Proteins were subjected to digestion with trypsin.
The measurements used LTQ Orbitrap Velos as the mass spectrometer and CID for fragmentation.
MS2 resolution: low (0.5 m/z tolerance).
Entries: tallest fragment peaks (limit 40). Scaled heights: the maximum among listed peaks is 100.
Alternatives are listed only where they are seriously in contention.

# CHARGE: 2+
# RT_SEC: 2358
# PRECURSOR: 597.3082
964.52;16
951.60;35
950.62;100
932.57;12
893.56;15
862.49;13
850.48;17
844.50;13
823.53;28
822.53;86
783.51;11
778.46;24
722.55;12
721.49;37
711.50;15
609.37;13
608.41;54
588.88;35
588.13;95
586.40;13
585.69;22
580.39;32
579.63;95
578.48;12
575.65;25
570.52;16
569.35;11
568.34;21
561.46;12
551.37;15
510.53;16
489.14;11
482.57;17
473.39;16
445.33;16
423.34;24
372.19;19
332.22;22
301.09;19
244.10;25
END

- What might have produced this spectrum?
  DQGATIYIGQK 0.90

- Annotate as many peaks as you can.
  y3 +GQK: 332.22
y4 +I: 445.33
y5 +Y: 608.41
y6 +I: 721.49
y7 +T: 822.53
y8 +A: 893.56
y9 +G: 950.62
b2 +DQ: 244.10
b3 +G: 301.09
b4 +A: 372.19
b5 +T: 473.39
b6 +I: 586.40
b8 +YI: 862.49
y9-18: 932.57
b6-18: 568.34
b8-18: 844.50
parent-18(2+): 588.13
y5 iso1: 609.37
y6 iso1: 722.55
y7 iso1: 823.53
y9 iso1: 951.60

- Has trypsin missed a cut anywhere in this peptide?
  No missed cleavages.